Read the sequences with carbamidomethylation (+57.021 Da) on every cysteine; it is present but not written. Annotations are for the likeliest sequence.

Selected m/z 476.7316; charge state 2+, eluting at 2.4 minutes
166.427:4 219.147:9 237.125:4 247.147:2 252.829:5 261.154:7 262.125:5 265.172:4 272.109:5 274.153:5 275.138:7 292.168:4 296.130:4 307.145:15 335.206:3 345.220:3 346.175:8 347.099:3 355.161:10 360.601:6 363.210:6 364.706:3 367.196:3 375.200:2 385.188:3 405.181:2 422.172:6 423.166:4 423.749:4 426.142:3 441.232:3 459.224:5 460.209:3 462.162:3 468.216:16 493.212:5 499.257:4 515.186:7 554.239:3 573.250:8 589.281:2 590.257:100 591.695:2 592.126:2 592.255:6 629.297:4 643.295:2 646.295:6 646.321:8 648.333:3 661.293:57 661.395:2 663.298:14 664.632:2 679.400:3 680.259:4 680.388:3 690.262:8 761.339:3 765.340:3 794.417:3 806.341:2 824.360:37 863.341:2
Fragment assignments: y2 at 307.145, y3 at 422.172, y4 at 493.212, y5 at 590.257, y6 at 661.293, y7 at 824.360, b2 at 292.168, b3 at 363.210, b6 at 646.321, b7 at 806.341, y6-H2O at 643.295, b2-H2O at 274.153, b2-NH3 at 275.138, b3-NH3 at 346.175, b6-NH3 at 629.297, a3 at 335.206, precursor-NH3²⁺ at 468.216, internal APAD at 355.161
Leading candidate: KYAPADCK
Confidence: almost certain, 99%
Elemental formula: C41H65N11O13S
Explained intensity: 61%
Observed mass: 951.449 Da

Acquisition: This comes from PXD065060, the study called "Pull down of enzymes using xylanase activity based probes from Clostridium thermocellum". This sample is of Acetivibrio thermocellus DSM 2360 origin. Sample conditions: strain: DSM 2360; material: secretome; medium: MTC medium with cellobiose. enzyme=trypsin. Instrument of acquisition: timsTOF HT.